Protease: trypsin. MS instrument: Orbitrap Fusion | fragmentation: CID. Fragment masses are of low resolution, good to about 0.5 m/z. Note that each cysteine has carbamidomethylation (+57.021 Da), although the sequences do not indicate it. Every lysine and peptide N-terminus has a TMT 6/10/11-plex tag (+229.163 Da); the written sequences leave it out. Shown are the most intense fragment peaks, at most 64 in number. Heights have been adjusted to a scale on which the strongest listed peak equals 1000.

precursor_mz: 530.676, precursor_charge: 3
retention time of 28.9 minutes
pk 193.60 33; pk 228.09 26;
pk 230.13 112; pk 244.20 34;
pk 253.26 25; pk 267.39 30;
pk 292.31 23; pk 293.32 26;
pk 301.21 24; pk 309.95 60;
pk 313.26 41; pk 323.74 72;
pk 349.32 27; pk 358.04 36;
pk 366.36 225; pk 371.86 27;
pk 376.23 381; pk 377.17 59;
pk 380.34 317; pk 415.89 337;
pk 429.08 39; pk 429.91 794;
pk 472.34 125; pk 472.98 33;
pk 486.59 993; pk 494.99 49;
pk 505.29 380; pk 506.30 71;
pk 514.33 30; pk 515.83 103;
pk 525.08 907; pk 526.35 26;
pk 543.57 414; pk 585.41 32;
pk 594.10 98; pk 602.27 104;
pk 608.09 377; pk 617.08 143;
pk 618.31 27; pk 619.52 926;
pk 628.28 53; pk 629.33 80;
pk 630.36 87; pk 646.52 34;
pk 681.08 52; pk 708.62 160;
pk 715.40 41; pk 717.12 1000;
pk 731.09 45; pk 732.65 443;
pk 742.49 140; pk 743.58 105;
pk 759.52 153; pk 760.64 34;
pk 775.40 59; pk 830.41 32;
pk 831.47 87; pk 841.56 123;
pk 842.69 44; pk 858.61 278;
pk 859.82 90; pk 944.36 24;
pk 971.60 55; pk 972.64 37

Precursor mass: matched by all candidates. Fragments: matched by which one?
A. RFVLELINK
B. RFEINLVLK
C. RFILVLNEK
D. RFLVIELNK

Answer: C, RFILVLNEK. A count of matched b and y ions gives 4 for A, 5 for B, 23 for C and 12 for D.

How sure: 0.99
Ion assignments: 323.74 b3++, 376.23 y1, 377.17 y1 isotope, 380.34 b4++, 429.91 b5++, 472.98 y6++, 486.59 b6++, 505.29 y2, 506.30 y2 isotope, 525.08 precursor-H2O+++, 543.57 b7++, 594.10 y8-H2O++, 602.27 y3-NH3, 608.09 b8++, 619.52 y3, 629.33 b3-NH3, 646.52 b3, 732.65 y4, 742.49 b4-NH3, 759.52 b4, 760.64 b4 isotope, 831.47 y5, 841.56 b5-NH3, 842.69 b5-NH3 isotope, 858.61 b5, 971.60 b6, 972.64 b6 isotope